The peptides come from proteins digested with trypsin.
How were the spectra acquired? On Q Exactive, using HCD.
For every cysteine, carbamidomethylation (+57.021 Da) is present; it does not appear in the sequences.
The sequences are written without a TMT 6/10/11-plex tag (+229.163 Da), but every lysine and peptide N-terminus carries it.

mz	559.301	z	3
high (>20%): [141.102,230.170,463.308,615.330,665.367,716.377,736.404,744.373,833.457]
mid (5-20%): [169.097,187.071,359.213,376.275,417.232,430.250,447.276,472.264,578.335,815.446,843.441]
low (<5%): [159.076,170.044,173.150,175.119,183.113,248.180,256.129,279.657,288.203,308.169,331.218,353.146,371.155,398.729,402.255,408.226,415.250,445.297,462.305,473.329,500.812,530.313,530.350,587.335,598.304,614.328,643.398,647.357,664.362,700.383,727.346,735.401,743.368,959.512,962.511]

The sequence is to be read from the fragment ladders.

The precursor ion at m/z 559.301 carries charge 3+, so its neutral mass is 1674.881 Da.

y series, C-terminal residue first, counted from water plus a proton (19.018):
y1 376.275: +357.257 = K(+229.16)
y2 463.308: +87.033 = S
y3 578.335: +115.027 = D
y4 665.367: +87.032 = S
y5 736.404: +71.037 = A
y6 833.457: +97.053 = P
MH+ minus the last y ion: 842.43 = an open gap

The b-ion series, read from the N-terminus, with a start of 1.007 (one proton):
b1 359.213: +358.206 = E with the terminal +229.16
b2 430.250: +71.037 = A
b4 615.330: +185.080 = possibly A + N, or G + Q (order not shown)
b5 744.373: +129.043 = E
b6 843.441: +99.068 = V

Sequence with mass gaps: EA[185.080]EVPASDSK.

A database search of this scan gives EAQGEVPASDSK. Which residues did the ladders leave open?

- QG: calculated 185.080, observed 185.080
Total: 1674.883 Da calculated, 1674.881 Da from the precursor.

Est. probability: 99%
Matched peaks:
int PA-CO 141.10
int AS 159.08
int PA 169.10
int GE 187.07
intact tag 230.17
int PAS 256.13
a1 331.22
b1 359.21
int PASD 371.16
y1 376.28
a2 402.26
y6-H2O++ 408.23
y6++ 417.23
b2 430.25
y2-H2O 445.30
y2 463.31
a3 530.31
y3 578.34
a4 587.34
b4-NH3 598.30
b4 615.33
y4-H2O 647.36
y4 665.37
a5 716.38
b5-NH3 727.35
y5 736.40
b5 744.37
y6-H2O 815.45
y6 833.46
b6 843.44